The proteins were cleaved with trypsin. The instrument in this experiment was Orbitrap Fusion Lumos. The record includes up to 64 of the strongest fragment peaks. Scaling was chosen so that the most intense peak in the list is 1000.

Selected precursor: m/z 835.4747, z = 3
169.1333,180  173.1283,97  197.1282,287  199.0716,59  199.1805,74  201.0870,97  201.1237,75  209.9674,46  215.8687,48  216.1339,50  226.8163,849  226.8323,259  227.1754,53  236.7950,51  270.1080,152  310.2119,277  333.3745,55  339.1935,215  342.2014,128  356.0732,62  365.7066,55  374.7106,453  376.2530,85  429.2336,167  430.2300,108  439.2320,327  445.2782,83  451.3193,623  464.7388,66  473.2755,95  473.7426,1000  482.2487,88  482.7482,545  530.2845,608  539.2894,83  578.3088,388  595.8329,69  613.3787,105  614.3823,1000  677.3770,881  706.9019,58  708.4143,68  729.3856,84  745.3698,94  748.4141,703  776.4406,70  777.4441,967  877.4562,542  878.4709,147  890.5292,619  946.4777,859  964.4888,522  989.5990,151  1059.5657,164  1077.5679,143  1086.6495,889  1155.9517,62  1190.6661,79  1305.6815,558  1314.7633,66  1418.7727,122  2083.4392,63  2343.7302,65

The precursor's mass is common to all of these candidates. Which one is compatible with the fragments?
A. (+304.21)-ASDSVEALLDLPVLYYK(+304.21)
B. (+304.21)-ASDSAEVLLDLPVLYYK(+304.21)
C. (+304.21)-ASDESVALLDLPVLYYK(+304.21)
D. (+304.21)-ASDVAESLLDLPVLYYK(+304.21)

(D)
Looking at matched b and y ions, we get 14 for A, 14 for B, 14 for C and 17 for D.

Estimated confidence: secure, 99%
Peak identities:
y2	614.3823
y3	777.4441
y6	1086.6495
b4	677.3770
b7-H2O	946.4777
b5	748.4141
y1	451.3193
y4	890.5292
b10	1305.6815
b6	877.4562
b7	964.4888
b3	578.3088
internal PV	197.1282
internal LPV	310.2119
internal PV-CO	169.1333
internal SLLD	429.2336
b8-H2O	1059.5657
y5	989.5990
b8	1077.5679
internal LLD	342.2014
b11	1418.7727
internal AE	201.0870
internal SL-CO	173.1283
internal PVLY	473.2755
b1	376.2530
internal VLYY	539.2894
b9	1190.6661
internal SL	201.1237
internal LL-CO	199.1805
y8	1314.7633
internal LL	227.1754